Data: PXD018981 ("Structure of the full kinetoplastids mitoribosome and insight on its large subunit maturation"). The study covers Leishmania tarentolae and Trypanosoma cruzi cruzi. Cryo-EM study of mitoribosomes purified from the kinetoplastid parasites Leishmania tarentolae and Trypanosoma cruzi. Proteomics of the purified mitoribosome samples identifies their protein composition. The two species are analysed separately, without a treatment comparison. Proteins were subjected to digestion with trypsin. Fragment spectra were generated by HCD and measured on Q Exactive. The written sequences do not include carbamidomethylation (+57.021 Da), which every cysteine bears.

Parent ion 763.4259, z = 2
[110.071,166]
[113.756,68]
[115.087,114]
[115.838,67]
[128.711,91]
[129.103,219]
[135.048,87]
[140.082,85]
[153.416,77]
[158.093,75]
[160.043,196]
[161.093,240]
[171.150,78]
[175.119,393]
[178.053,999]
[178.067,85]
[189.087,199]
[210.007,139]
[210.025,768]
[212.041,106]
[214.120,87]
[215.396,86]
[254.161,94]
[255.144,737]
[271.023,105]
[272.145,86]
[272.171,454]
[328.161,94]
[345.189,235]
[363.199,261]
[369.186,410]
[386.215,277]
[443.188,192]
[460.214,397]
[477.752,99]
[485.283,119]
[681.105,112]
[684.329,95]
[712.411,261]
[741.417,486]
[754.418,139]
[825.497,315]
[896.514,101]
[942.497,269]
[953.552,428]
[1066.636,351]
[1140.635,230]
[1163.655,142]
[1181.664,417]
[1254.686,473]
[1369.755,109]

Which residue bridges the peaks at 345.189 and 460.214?
With a residue mass of 115.027, aspartate (D) matches the gap of 115.025.

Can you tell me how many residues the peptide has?
A total of 14 residues.

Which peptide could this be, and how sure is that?
TSRDLGAIQVVNPR (confident)

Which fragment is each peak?
* 255.14 = y2-NH3
* 1254.69 = b12
* 272.17 = y2
* 953.55 = y9
* 1181.66 = y11
* 369.19 = y3-NH3
* 460.21 = b4
* 175.12 = y1
* 1066.64 = y10
* 825.50 = y7
* 386.22 = y3
* 942.50 = b9
* 712.41 = y6
* 161.09 = a2
* 345.19 = b3
* 1140.64 = b11
* 189.09 = b2
* 443.19 = b4-NH3
* 1163.66 = y11-H2O
* 754.42 = precursor-H2O²⁺
* 485.28 = y4
* 684.33 = b7-NH3
* 328.16 = b3-NH3
* 254.16 = y2-H2O
* 214.12 = internal VN
* 158.09 = y1-NH3

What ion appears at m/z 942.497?
The signal at m/z 942.497 is annotated b9: the first 9 residues (TSRDLGAIQ), charge 1+.

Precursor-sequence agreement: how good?
Expected m/z 763.4259; deviation 0.0 ppm.

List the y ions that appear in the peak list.
y1, y2, y3, y4, y6, y7, y9, y10 and y11.

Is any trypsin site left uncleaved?
1, namely after R3.